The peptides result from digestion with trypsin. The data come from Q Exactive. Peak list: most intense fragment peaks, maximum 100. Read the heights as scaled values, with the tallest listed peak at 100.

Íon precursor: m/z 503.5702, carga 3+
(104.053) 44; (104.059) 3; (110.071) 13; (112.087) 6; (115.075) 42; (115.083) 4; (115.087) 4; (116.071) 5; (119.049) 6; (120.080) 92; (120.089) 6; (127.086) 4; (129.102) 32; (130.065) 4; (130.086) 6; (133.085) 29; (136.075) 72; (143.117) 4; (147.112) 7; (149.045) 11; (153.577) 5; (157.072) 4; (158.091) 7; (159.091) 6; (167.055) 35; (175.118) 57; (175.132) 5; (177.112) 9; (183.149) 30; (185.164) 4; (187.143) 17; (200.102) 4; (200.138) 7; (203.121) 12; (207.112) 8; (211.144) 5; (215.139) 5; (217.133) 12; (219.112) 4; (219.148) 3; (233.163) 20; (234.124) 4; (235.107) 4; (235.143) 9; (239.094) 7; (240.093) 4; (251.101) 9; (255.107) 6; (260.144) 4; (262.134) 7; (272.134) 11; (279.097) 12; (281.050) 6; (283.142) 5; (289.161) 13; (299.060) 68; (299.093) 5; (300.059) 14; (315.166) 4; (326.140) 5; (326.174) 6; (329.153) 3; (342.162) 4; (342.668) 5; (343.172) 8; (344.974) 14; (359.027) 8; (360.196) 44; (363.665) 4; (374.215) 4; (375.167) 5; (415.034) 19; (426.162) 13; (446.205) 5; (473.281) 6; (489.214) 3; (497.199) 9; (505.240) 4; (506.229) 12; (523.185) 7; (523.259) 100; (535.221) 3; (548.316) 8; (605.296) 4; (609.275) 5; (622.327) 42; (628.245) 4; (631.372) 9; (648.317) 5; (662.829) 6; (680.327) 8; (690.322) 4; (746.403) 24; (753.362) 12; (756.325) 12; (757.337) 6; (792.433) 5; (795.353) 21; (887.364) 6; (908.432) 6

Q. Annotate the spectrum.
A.
- y4, 523.259
- imm. F, 120.080
- imm. Y, 136.075
- y1, 175.118
- imm. M, 104.053
- y3, 360.196
- y5, 622.327
- y2, 289.161
- DYF internal, 426.162
- b6, 756.325
- y4-NH3, 506.229
- y6, 753.362
- DY internal, 279.097
- y2-NH3, 272.134
- DY-CO internal, 251.101
- DYFA internal, 497.199
- YA-CO internal, 207.112
- y11-H2O(2+), 680.327
- y3-NH3, 343.172
- y1-NH3, 158.091
- y4(2+), 262.134
- imm. R-NH3, 112.087
- b7, 887.364
- b3, 375.167
- FA internal, 219.112
- y5-NH3, 605.296
- b2, 260.144
- YA internal, 235.107

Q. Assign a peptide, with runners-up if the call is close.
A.
- MKDYFAMVYANR, 0.99

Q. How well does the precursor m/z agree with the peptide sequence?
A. Calculation gives m/z 503.5723, hence an error of -4.3 ppm.

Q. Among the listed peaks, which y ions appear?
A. y1, y2, y3, y4, y5 and y6.

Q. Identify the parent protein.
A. Putative Nitrite oxidoreductase, alpha subunit (NITMOv2_4534, A0A0K2GIY8), residues 754 to 765 (other genes whose proteins hold it: 1).

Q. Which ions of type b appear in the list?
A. b2, b3, b6 and b7.